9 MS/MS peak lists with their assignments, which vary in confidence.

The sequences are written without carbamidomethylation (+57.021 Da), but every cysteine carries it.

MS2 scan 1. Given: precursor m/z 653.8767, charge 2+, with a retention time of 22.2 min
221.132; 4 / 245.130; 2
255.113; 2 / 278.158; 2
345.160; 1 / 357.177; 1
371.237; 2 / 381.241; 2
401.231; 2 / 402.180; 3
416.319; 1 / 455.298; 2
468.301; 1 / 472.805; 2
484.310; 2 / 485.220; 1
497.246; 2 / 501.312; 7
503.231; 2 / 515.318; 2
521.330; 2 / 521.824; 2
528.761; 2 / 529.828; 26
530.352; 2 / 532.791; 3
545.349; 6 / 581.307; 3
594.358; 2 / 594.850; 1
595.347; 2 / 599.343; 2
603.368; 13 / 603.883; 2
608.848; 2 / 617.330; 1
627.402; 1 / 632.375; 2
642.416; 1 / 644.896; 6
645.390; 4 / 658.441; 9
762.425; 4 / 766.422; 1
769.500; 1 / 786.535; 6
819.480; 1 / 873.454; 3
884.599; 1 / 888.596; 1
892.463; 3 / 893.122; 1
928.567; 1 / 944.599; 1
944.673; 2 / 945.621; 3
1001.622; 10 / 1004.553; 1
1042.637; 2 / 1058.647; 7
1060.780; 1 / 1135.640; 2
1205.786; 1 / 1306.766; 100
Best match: TFGGGTKLEIKR
Estimated probability: 99%
Peak assignments:
221.132  a2
278.158  a3
345.160  b4-H2O
402.180  b5-H2O
472.805  y8++
501.312  y9++
503.231  b6-H2O
529.828  y10++
545.349  y4
594.358  y11-H2O++
594.850  y11-NH3++
603.368  y11++
658.441  y5
762.425  b8
769.500  y6-NH3
786.535  y6
873.454  b9-H2O
944.599  y8
1001.622  y9
1004.553  b10
1058.647  y10
1306.766  parent

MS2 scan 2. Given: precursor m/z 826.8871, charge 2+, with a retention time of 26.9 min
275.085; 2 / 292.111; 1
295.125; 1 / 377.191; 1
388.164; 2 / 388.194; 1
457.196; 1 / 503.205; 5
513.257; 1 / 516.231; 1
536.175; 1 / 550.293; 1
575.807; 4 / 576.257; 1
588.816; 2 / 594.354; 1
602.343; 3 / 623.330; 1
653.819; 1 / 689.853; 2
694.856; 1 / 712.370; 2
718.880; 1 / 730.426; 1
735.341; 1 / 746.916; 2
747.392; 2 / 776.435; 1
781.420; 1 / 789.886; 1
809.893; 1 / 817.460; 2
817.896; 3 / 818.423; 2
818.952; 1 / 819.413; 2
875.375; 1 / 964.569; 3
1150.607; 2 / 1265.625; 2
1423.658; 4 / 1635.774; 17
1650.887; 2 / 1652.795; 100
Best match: CNIDGEFSKGELQR
Estimated probability: 90%
Peak assignments:
275.085  b2
388.164  b3
503.205  b4
575.807  y10++
602.343  y5
689.853  y12++
730.426  y6
817.460  y7
817.896  parent-H2O++
1150.607  y10
1265.625  y11
1652.795  parent

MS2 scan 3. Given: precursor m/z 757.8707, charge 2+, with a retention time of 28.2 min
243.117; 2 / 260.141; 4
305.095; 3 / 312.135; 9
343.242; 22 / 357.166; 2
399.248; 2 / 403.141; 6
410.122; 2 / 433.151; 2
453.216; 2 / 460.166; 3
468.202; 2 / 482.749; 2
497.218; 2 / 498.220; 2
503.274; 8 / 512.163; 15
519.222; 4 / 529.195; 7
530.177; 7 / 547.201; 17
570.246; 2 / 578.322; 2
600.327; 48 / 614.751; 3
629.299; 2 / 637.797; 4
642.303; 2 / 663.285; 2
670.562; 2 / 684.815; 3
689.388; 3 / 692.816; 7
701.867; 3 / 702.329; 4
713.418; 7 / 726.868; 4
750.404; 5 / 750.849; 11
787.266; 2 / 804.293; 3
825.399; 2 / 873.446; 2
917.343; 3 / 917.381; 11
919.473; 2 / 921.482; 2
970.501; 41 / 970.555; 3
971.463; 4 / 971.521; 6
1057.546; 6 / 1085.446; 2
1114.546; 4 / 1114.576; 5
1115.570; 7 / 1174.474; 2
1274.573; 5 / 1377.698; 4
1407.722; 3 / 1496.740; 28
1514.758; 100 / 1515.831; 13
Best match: HTGNSVETVANVMR
Estimated probability: 90%
Peak assignments:
497.218  b5
689.388  y6
919.473  y8
1377.698  y13

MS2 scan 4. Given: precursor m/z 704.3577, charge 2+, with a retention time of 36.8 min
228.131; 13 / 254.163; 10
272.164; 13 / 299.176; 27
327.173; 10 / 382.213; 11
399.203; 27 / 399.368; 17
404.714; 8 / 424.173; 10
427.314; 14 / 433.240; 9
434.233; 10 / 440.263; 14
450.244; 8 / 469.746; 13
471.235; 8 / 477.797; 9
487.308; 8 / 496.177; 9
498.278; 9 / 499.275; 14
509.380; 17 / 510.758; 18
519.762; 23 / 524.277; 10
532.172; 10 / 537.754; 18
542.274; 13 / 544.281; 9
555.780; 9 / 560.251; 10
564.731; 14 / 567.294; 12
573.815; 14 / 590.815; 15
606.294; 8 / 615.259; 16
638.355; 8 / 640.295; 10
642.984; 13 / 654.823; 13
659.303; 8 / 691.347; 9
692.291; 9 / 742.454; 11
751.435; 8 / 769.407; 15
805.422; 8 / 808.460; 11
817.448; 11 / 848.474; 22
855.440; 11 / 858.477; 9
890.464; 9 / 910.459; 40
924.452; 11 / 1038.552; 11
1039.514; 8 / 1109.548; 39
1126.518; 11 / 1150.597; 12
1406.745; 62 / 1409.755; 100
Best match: VAGAAQCLGELYR
Estimated probability: 90%
Peak assignments:
228.131  b3
299.176  b4
434.233  y3-NH3
498.278  b6
510.758  y8-H2O++
519.762  y8++
640.295  b7-H2O
654.823  y12++
910.459  y7
1109.548  y9

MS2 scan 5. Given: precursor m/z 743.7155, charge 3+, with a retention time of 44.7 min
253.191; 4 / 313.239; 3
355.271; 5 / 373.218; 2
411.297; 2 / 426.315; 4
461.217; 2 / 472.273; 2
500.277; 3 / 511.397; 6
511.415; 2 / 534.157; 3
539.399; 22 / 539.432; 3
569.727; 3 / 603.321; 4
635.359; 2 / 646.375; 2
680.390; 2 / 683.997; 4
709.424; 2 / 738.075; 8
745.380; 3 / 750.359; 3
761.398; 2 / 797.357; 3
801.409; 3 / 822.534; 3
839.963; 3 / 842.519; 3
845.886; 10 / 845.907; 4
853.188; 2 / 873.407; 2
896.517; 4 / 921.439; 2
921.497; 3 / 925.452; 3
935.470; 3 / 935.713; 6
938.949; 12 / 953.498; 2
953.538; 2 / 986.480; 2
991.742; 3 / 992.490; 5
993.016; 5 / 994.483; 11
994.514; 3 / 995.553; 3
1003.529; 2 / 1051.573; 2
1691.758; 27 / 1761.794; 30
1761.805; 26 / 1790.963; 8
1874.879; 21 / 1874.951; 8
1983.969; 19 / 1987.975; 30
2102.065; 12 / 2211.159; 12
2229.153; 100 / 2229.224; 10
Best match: KLILAPWCDEEEVERDVK
Estimated probability: 90%
Peak assignments:
355.271  b3
373.218  y6++
534.157  CDEE internal
539.399  b5
797.357  y12++
822.534  b7
845.886  y13++
986.480  y8-NH3
992.490  b16++
994.483  y16++
1003.529  y8
1761.794  y14
1874.879  y15
1983.969  b16
1987.975  y16
2229.153  parent

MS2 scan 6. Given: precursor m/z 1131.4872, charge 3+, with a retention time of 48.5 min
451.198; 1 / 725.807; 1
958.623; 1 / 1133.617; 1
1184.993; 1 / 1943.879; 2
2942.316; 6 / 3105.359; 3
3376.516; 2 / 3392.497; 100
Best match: GTEYPGTGEYNKVFDDGIYCCAGCGTPLYK
Estimated probability: 60%
Not ruled out: other [40%]
Peak assignments:
1943.879  b18
2942.316  y26
3105.359  y27

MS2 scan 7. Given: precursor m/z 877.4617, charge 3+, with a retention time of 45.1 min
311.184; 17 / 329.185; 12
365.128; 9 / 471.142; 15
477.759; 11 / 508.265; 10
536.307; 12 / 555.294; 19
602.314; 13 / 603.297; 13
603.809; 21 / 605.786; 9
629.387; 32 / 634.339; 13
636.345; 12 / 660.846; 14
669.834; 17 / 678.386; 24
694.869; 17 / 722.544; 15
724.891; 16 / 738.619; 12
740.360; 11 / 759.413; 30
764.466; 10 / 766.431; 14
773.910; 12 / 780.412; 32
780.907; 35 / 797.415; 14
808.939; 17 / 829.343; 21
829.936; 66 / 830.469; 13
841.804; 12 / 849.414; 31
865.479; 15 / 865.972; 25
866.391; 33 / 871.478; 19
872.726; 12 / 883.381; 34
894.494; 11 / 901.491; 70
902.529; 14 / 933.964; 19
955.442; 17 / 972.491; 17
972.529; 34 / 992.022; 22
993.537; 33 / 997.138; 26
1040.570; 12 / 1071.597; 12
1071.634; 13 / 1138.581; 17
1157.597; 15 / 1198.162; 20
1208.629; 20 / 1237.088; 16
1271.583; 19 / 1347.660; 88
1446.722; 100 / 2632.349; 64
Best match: AAAEHIGLPVNNCVLVAGSQPGVSAAK
Estimated probability: 60%
Not ruled out: other [40%]
Peak assignments:
329.185  VSAA internal
477.759  y11-H2O++
536.307  y12++
780.412  b15++
829.936  b16++
865.479  b17++
871.478  parent-H2O+++
901.491  y10
972.529  y11
1071.597  y12
1347.660  b13
1446.722  b14

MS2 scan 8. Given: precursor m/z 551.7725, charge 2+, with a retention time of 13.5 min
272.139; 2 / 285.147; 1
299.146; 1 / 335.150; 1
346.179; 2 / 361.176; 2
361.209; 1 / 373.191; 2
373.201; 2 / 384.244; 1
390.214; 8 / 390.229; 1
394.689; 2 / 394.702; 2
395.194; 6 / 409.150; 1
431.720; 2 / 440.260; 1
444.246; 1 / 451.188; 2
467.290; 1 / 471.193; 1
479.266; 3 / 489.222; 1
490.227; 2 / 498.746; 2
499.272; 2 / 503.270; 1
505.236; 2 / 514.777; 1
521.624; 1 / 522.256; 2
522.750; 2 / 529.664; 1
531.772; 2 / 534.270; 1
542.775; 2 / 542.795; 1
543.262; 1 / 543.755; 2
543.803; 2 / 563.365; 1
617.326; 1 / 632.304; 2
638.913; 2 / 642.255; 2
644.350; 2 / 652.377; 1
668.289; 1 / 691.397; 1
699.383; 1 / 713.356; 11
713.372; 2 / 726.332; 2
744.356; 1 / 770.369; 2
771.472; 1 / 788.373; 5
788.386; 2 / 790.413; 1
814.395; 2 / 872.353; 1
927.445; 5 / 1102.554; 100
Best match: ASRPWDTNR
Estimated probability: 90%
Peak assignments:
272.139  y2-NH3
373.191  y3-NH3
390.214  y3
394.689  y6++
505.236  y4
542.775  parent-H2O++
543.262  parent-NH3++
770.369  y6-H2O
788.373  y6
814.395  b7
927.445  y7-NH3

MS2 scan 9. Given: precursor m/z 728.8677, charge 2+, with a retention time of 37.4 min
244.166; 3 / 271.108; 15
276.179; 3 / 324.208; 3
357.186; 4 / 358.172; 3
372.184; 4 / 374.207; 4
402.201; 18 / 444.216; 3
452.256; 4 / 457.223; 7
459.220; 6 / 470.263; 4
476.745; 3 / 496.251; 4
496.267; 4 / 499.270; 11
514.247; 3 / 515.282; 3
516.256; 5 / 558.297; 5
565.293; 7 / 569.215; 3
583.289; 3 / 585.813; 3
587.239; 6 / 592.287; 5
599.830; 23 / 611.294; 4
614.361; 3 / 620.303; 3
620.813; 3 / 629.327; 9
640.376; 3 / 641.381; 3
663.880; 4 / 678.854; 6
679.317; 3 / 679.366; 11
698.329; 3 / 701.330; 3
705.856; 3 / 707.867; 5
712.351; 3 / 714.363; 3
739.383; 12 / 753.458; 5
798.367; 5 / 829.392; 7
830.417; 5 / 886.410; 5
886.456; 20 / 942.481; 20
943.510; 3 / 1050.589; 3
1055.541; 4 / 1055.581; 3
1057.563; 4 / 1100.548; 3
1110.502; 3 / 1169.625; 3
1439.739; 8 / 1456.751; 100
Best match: SSNILLDEGFHPK
Estimated probability: 90%
Peak assignments:
244.166  y2
271.108  b3-H2O
374.207  a4
402.201  b4
515.282  b5
714.363  y6
829.392  y7
942.481  y8
1055.541  y9
1456.751  parent

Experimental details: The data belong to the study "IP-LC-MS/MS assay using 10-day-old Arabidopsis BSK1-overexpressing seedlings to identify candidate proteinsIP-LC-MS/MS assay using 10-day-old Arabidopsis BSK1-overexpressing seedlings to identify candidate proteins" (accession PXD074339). organism=Arabidopsis thaliana. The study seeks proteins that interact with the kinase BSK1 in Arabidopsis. Proteolytic enzyme: trypsin. Instrument and fragmentation method: timsTOF Pro, CID.